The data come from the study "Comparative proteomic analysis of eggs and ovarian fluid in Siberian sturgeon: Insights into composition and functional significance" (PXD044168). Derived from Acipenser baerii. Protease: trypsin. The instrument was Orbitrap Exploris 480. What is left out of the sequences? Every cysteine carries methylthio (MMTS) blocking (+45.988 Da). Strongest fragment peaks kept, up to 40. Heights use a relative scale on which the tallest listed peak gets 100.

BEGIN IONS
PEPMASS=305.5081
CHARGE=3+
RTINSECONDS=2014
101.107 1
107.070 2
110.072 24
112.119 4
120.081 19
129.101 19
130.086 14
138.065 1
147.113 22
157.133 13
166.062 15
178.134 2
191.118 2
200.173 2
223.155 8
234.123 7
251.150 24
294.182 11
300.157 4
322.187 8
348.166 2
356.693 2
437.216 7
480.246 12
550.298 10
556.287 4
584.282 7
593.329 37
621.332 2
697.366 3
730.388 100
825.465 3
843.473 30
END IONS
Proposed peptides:
1) AIHLDAFK	99%
PTMs: none | Chemical formula: C43H67N11O11 | Theoretical neutral mass: 913.5022 Da | Precursor mass error: +0.3 ppm | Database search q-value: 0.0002 | Observed mass: 913.502 Da | Residues the ladder does not order: none
Peak assignments: 101.107 imm(K), 110.072 imm(H), 120.081 imm(F), 129.101 y1-H2O, 130.086 y1-NH3, 147.113 y1, 157.133 a2, 223.155 internal IH-CO, 251.150 internal IH, 294.182 y2, 300.157 internal LDA, 322.187 b3, 356.693 y6-H2O++, 437.216 internal HLDA, 480.246 y4, 550.298 b5, 593.329 y5, 621.332 b6, 730.388 y6, 825.465 y7-H2O, 843.473 y7